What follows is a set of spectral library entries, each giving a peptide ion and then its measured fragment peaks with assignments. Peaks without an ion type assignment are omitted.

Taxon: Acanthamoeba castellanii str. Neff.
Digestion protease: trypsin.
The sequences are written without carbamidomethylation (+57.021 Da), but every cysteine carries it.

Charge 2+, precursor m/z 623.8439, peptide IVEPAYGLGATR
136.076 : 0.040 immonium Y
141.102 : 0.029 internal PA-28
169.097 : 0.052 internal PA
175.119 : 0.013 y1
185.165 : 0.278 a2
213.160 : 0.229 b2
229.118 : 0.021 internal VE
332.160 : 0.018 internal PAY
342.202 : 0.039 b3
347.203 : 0.010 y3
404.225 : 0.097 y4
517.310 : 0.043 y5
574.331 : 0.228 y6
737.394 : 0.205 y7
808.431 : 0.120 y8
888.459 : 0.017 y9-17
905.484 : 1.000 y9
1016.515 : 0.053 y10-18
1034.526 : 0.291 y10
1133.595 : 0.038 y11
Certainty: firm

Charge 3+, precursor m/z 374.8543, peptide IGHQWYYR
101.071 : 0.027 immonium Q
110.072 : 0.195 immonium H
136.076 : 0.180 immonium Y
158.093 : 0.032 y1-17
167.093 : 0.213 internal GH-28
175.119 : 0.184 y1
195.088 : 0.678 internal GH
266.124 : 0.035 internal HQ
287.151 : 0.018 internal QW-28
308.171 : 0.047 b3
315.144 : 0.015 internal QW
321.155 : 0.080 y2-17
323.146 : 0.167 internal GHQ
338.182 : 0.276 y2
436.229 : 0.026 b4
478.209 : 0.016 internal QWY
484.218 : 0.037 y3-17
501.245 : 0.335 y3
509.226 : 0.040 internal GHQW
670.301 : 0.034 y4-17
687.324 : 0.549 y4
798.358 : 0.325 y5-17
815.383 : 1.000 y5
952.442 : 0.172 y6
992.436 : 0.242 y7-17
1009.463 : 0.340 y7
Certainty: firm

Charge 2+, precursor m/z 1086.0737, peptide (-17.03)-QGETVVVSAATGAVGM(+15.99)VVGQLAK
130.086 : 0.034 y1-17
147.113 : 0.041 y1
218.150 : 0.040 y2
329.181 : 0.035 internal VSAA
331.236 : 0.066 y3
381.142 : 0.309 b4-18
399.151 : 0.137 b4
470.228 : 0.087 a5
480.208 : 0.628 b5-18
498.220 : 0.555 b5
516.314 : 0.255 y5
597.288 : 1.000 b6
615.381 : 0.080 y6
696.353 : 0.611 b7
783.386 : 0.053 b8
836.413 : 0.179 b9-18
854.509 : 0.077 y9-64
918.506 : 0.117 y9
925.463 : 0.058 b10
1017.569 : 0.077 y10
1145.627 : 0.354 y12
1246.684 : 0.134 y13
1475.766 : 0.473 y16
Certainty: firm